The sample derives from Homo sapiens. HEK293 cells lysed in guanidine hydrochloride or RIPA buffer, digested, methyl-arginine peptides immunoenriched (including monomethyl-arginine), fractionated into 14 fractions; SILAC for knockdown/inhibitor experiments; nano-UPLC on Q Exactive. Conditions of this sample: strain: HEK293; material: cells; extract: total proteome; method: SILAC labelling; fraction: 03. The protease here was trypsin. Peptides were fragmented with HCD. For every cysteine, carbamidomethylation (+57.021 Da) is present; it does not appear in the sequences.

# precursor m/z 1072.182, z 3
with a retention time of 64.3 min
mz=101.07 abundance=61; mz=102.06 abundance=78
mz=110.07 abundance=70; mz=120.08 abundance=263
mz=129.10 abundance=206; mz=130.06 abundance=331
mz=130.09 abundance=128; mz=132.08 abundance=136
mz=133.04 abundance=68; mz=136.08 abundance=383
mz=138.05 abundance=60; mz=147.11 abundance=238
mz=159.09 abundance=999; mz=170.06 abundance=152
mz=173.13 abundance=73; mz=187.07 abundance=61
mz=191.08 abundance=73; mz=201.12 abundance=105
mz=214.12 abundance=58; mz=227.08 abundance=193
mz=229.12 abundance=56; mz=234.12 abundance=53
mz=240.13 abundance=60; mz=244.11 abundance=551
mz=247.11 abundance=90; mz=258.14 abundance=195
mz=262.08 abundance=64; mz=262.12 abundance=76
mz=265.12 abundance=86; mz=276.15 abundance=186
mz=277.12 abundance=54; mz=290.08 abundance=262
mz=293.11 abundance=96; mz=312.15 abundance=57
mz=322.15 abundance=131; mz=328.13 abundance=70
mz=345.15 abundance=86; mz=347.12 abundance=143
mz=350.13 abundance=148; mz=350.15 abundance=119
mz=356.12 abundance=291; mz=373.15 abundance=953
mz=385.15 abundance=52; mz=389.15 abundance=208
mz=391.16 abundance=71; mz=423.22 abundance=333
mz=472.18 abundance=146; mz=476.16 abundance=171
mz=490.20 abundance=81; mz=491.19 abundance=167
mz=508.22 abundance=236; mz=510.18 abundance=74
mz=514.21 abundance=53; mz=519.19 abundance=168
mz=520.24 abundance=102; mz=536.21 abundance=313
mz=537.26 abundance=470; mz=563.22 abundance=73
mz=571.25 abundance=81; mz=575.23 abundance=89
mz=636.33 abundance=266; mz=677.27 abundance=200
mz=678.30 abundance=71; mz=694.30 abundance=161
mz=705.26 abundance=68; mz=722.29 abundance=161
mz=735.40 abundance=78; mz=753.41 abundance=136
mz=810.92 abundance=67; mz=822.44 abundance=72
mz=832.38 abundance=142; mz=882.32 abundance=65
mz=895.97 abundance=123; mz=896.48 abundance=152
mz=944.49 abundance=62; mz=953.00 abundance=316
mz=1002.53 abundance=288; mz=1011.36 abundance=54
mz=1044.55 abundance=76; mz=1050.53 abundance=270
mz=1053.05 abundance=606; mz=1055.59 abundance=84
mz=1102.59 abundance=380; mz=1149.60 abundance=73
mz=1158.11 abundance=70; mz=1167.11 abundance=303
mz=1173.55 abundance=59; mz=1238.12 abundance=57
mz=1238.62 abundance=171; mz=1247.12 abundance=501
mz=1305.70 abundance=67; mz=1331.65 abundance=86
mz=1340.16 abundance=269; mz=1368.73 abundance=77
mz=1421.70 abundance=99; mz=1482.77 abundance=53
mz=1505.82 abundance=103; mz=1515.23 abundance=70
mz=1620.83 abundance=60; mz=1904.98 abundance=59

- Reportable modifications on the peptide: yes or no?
  No.

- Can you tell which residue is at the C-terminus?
  Lysine, symbol K.

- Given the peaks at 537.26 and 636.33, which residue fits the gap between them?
  Here the gap is 99.07, a match for valine (V) with its residue mass of 99.07.

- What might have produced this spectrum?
  WGEYWCEVTVNGLDTVRVPMSVVNFEK
Conf.: secure, 99%

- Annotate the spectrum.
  {"102.06": "imm E", "120.08": "imm F", "129.10": "y1-H2O", "130.09": "y1-NH3", "133.04": "imm C(cam)", "136.08": "imm Y", "147.11": "y1", "159.09": "imm W", "173.13": "internal VT-CO", "187.07": "internal GE", "201.12": "internal VT", "214.12": "internal VN", "229.12": "internal EV", "234.12": "internal NF-CO", "244.11": "b2", "258.14": "y2-H2O", "262.08": "internal CE-CO", "262.12": "internal NF", "265.12": "internal EY-CO", "276.15": "y2", "277.12": "internal FE", "290.08": "internal CE", "293.11": "internal EY", "322.15": "internal YW-CO", "345.15": "a3", "347.12": "internal WC", "350.13": "internal GEY", "350.15": "internal YW", "373.15": "b3", "389.15": "internal CEV", "391.16": "internal NFE", "423.22": "y3", "476.16": "internal WCE", "490.20": "internal CEVT", "508.22": "a4", "510.18": "internal YWC", "520.24": "y4-NH3", "536.21": "b4", "537.26": "y4", "575.23": "internal WCEV", "636.33": "y5", "694.30": "a5", "722.29": "b5", "735.40": "y6", "753.41": "y13²⁺", "810.92": "y14²⁺", "822.44": "y7", "882.32": "b6", "895.97": "y16²⁺", "896.48": "y16²⁺+i", "944.49": "y17-NH3²⁺", "953.00": "y17²⁺", "1002.53": "y18²⁺", "1011.36": "b7", "1044.55": "y19-NH3²⁺", "1050.53": "y9", "1053.05": "y19²⁺", "1102.59": "y20²⁺", "1149.60": "y10", "1158.11": "y21-H2O²⁺", "1167.11": "y21²⁺", "1238.12": "y22-H2O²⁺", "1238.62": "y22-NH3²⁺", "1247.12": "y22²⁺", "1305.70": "y11", "1331.65": "y23-NH3²⁺", "1340.16": "y23²⁺", "1421.70": "y24²⁺", "1505.82": "y13", "1620.83": "y14", "1904.98": "y17"}

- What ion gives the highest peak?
  The signal at m/z 159.09 corresponds to imm W, namely the immonium ion of tryptophan.

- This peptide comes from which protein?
  Large ribosomal subunit protein bL9m (MRPL9, Q9BYD2), residues 216 to 242.

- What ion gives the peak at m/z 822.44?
  The ion y7 gives the peak at m/z 822.44; it corresponds to the last 7 residues (SVVNFEK), charge 1+.